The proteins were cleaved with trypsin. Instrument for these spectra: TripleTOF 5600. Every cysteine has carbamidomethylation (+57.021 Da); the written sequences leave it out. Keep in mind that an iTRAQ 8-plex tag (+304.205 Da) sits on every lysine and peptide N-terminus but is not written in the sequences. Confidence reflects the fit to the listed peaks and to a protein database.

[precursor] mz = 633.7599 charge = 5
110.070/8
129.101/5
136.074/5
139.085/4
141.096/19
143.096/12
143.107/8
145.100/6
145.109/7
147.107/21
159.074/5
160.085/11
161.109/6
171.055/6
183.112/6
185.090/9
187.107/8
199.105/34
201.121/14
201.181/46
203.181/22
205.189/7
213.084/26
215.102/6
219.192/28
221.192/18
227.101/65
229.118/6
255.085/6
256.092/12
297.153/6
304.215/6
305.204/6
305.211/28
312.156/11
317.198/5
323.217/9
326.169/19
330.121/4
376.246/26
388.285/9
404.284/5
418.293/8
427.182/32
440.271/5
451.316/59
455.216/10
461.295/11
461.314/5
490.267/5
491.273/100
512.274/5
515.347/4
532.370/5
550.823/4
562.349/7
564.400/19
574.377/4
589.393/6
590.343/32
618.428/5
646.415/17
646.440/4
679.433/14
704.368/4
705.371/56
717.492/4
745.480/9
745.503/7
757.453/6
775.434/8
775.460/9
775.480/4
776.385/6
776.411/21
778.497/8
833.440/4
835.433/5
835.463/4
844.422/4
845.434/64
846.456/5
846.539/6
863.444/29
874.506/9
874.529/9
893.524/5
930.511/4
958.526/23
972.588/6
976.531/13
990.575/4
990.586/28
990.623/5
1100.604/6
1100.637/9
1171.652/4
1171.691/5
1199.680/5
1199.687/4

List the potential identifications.
1. ADVDASLPEVEGGVKVPDVDIK 99%

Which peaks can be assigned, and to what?
305.211 is tag ion; 312.156 is internal-VPD; 326.169 is internal-PEV; 376.246 is b1; 427.182 is internal-PDVD; 451.316 is y1; 455.216 is internal-PEVE; 491.273 is b2; 562.349 is a3; 564.400 is y2; 589.393 is internal-GVK; 590.343 is b3; 646.415 is internal-GGVK; 679.433 is y3; 705.371 is b4; 776.411 is b5; 778.497 is y4; 845.434 is b6-H2O; 863.444 is b6; 893.524 is y5; 930.511 is y21 3+; 958.526 is b7-H2O; 976.531 is b7; 990.575 is y6

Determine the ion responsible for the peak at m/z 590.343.
The ion b3 accounts for m/z 590.343: the first 3 residues (ADV), charge 1+.

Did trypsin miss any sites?
The missed-cleavage count is 1, with no cut after K15.

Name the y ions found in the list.
y1, y2, y3, y4, y5, y6 and y21.